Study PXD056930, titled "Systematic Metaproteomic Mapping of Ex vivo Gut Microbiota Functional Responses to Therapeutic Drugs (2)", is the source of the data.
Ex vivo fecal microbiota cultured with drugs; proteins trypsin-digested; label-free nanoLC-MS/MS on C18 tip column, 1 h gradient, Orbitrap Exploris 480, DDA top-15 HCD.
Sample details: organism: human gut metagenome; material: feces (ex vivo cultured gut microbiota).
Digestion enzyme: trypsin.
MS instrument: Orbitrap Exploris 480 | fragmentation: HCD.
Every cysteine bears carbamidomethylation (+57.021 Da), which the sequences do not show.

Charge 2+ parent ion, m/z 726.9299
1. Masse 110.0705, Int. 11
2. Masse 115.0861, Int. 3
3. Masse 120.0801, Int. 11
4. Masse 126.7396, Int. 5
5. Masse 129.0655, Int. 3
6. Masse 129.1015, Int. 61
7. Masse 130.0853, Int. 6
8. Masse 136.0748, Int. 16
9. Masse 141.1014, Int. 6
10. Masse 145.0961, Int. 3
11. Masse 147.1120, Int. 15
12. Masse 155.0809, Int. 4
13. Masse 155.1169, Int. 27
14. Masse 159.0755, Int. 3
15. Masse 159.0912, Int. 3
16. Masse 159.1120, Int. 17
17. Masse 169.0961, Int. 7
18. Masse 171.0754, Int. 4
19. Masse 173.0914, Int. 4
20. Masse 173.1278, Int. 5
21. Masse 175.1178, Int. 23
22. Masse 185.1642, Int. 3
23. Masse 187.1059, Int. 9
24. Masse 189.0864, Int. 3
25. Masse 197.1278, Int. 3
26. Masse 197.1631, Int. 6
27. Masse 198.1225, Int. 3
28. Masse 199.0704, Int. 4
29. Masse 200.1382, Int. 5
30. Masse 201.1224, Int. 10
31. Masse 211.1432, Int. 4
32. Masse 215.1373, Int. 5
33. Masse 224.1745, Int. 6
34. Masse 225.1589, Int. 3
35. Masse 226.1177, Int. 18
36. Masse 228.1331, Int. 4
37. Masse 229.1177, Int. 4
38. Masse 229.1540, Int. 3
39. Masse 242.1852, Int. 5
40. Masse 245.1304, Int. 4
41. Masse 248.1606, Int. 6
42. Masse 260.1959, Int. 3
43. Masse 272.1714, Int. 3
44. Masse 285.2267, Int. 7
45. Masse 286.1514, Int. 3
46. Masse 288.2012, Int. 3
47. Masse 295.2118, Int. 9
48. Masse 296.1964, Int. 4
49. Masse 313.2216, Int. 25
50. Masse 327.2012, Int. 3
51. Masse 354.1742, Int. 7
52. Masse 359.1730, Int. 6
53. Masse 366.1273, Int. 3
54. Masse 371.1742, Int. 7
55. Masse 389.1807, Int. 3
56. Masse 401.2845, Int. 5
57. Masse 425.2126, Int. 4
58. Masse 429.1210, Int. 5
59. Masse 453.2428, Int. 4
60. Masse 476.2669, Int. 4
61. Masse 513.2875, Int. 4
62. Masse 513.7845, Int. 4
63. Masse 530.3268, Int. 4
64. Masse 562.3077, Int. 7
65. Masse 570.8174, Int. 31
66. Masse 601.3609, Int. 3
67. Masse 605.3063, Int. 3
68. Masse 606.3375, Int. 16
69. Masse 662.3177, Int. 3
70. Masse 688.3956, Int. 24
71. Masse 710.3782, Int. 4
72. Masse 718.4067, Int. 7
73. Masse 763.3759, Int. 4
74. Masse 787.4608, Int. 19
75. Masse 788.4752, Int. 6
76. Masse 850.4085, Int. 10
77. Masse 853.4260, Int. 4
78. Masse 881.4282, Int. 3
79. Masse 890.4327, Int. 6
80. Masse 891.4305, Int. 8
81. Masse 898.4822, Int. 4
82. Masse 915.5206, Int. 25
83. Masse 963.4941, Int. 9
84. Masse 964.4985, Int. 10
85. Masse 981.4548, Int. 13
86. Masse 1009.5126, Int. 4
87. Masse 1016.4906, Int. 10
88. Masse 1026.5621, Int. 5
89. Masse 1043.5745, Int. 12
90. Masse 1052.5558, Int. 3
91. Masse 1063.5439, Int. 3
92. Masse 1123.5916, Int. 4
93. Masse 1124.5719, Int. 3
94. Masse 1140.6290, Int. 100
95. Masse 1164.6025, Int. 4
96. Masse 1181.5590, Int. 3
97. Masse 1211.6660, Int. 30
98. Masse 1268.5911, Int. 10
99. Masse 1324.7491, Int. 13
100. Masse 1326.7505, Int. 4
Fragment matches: 1140.6290 [y(10)+], 570.8174 [y(10)++], 1211.6660 [y(11)+], 915.5206 [y(8)+], 313.2216 [b(3)+], 688.3956 [y(6)+], 175.1178 [y(1)+], 787.4608 [y(7)+], 226.1177 [internal PQ], 159.1120 [internal VS-CO], 606.3375 [y(11)++], 1324.7491 [y(12)+], 1043.5745 [y(9)+], 295.2118 [b(3)-H2O+], 187.1059 [internal VS], 169.0961 [internal AP], 718.4067 [p-NH3++], 354.1742 [internal PQQ], 562.3077 [y(10)-NH3++], 285.2267 [a(3)+], 224.1745 [b(2)-H2O+], 141.1014 [internal AP-CO], 242.1852 [b(2)+], 401.2845 [y(3)+], 200.1382 [internal QV-CO], 228.1331 [internal QV], 513.7845 [y(9)-NH3++], 296.1964 [b(3)-NH3+], 453.2428 [internal PQQV], 530.3268 [y(4)+], 513.2875 [y(9)-H2O++], 425.2126 [internal APQQ], 225.1589 [b(2)-NH3+], 601.3609 [y(5)+], 198.1225 [internal PQ-CO], 288.2012 [y(2)+], 159.0755 [internal SA]
Peptide: KLAPQQVSAEILR (confidence 99%)
Modified residues: none; Elemental formula: C64H113N19O19; Precursor error: -0.5 ppm; Share of listed intensity explained: 53%; Precursor neutral mass: 1451.845 Da; Residues whose order the peaks leave open: none